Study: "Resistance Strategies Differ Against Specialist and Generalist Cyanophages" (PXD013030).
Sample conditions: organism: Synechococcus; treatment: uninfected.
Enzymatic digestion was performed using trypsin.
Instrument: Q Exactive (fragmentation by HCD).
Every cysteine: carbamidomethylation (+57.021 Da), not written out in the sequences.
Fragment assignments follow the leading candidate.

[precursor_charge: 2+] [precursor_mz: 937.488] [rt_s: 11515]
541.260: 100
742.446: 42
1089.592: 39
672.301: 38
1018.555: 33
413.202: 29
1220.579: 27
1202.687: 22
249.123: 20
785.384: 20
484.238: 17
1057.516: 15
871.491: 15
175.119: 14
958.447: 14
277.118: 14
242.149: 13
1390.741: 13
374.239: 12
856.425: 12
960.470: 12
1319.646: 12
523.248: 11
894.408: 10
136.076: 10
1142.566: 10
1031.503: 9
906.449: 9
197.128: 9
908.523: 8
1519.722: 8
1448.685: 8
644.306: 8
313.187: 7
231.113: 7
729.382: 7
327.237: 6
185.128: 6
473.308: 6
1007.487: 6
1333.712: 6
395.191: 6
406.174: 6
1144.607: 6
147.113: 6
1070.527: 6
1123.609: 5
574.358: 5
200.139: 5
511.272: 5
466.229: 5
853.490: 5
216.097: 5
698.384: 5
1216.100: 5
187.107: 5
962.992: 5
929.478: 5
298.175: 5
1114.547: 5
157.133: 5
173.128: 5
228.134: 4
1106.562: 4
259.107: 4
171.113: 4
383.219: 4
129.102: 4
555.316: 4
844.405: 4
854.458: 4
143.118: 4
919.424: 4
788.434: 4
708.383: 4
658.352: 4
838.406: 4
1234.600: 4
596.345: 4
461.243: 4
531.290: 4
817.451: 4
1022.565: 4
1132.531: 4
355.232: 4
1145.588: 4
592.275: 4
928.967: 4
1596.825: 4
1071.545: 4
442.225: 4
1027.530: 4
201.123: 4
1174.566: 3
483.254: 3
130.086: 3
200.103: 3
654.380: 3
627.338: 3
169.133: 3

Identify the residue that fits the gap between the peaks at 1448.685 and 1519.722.
Peak-to-peak difference 71.037; matches alanine (A), residue mass 71.037.

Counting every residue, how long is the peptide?
The peptide is 18 residues long.

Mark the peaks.
175.119 -> y(1) +R | 383.219 -> y(3) +AH | 511.272 -> y(5) +GA | 729.382 -> y(7) +AF | 844.405 -> y(8) +D | 958.447 -> y(9) +N | 1057.516 -> y(10) +V | 1220.579 -> y(11) +Y | 1319.646 -> y(12) +V | 1448.685 -> y(13) +E | 1519.722 -> y(14) +A | 185.128 -> b(2) +LA | 242.149 -> b(3) +G | 355.232 -> b(4) +L | 555.316 -> b(6) +AE | 654.380 -> b(7) +V | 817.451 -> b(8) +Y | 1145.588 -> b(11) +VND | 157.133 -> a(2) | 327.237 -> a(4) | 928.967 -> p-NH3^2 | 136.076 -> imm Y

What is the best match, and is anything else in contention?
LAGLAEVYVNDAFGAAHR (fairly confident, 90%)

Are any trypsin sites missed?
No.

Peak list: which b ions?
b2, b3, b4, b6, b7, b8 and b11.

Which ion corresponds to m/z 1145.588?
m/z 1145.588 is b(11): the first 11 residues (LAGLAEVYVND), charge 1+.